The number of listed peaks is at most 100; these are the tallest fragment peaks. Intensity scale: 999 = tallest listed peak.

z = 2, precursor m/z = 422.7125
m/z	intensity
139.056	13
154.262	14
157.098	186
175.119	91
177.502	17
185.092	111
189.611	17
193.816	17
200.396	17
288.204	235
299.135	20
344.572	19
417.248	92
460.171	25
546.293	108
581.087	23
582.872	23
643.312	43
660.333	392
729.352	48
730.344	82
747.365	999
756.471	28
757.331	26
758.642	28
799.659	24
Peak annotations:
157.098  a2
175.119  y1
185.092  b2
288.204  y2
299.135  b3
417.248  y3
460.171  int(SNEE)
546.293  y4
643.312  y5-NH3
660.333  y5
729.352  y6-H2O
730.344  y6-NH3
747.365  y6
Potential peptides:
1. PSNEELR - 0.99
Molecular formula: C34H57N11O14
Error: +2.1 ppm
Cleavages seen: 6 of 6
Source protein: Septin-11 (SEPTIN11, Q9NVA2)
Position in protein: 8-14

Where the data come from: Sample source (organism): Homo sapiens. The enzyme used for digestion was trypsin. Fragmentation type: HCD.